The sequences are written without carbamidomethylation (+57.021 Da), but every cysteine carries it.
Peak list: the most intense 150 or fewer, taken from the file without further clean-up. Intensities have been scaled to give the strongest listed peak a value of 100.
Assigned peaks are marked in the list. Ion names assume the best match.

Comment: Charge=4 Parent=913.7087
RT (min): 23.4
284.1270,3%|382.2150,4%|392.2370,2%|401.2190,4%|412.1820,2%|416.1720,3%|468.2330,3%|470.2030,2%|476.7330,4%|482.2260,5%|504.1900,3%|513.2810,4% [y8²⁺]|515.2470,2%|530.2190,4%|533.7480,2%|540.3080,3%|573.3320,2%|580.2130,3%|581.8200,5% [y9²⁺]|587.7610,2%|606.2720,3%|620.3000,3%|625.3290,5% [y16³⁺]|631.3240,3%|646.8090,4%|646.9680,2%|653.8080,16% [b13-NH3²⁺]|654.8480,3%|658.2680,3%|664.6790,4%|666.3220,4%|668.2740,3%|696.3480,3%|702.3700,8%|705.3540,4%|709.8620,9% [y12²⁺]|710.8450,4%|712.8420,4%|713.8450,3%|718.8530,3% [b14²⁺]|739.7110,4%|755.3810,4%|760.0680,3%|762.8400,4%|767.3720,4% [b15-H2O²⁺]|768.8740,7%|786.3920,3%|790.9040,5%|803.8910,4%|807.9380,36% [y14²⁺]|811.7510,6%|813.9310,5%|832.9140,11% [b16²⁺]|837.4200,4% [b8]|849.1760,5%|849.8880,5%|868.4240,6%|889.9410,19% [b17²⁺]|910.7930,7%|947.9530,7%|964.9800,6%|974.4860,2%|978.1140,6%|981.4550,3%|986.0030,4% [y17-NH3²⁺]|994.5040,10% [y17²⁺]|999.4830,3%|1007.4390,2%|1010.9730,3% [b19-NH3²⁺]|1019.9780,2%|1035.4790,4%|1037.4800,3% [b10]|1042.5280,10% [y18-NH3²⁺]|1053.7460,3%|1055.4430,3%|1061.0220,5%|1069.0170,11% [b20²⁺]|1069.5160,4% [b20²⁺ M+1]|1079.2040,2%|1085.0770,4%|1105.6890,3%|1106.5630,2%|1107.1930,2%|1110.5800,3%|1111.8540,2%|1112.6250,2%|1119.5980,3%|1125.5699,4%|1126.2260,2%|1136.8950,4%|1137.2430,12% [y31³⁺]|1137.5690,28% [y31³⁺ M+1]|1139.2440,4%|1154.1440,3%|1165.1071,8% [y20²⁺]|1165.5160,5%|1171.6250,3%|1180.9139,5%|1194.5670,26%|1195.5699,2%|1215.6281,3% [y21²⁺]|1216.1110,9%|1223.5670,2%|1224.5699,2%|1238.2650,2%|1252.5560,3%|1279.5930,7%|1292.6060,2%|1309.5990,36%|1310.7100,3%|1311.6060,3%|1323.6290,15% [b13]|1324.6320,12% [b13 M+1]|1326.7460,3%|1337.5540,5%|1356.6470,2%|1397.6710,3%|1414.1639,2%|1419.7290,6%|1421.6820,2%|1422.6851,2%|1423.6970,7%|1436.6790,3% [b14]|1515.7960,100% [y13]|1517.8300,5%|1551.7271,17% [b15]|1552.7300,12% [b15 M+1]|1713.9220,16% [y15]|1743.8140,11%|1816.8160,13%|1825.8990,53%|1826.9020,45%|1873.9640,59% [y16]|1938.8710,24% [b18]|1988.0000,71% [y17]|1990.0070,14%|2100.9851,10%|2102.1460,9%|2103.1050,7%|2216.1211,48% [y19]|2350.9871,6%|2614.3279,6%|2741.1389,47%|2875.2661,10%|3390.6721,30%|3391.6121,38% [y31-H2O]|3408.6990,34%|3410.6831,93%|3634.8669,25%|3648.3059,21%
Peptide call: IEPSSSHVAEGQTLDLNCVVPGQAHAQVTWHKR (0.90)
Mods: only the fixed ones; Elemental formula: C157H247N49O50S; Theoretical neutral mass: 3650.8012 Da; Error: +1.2 ppm; Backbone bonds with an ion: 15 of 32; Protein's organism: Homo sapiens; Measured neutral mass: 3650.806 Da; Order not fixed by the main ion series: I1-E2, P3-V8, A9-E10, G11-Q12, G22-A24, A26-R33

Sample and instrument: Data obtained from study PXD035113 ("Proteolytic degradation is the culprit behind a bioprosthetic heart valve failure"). The sample was taken from Homo sapiens. The proteins underwent trypsin digestion. The measurements were made on maXis.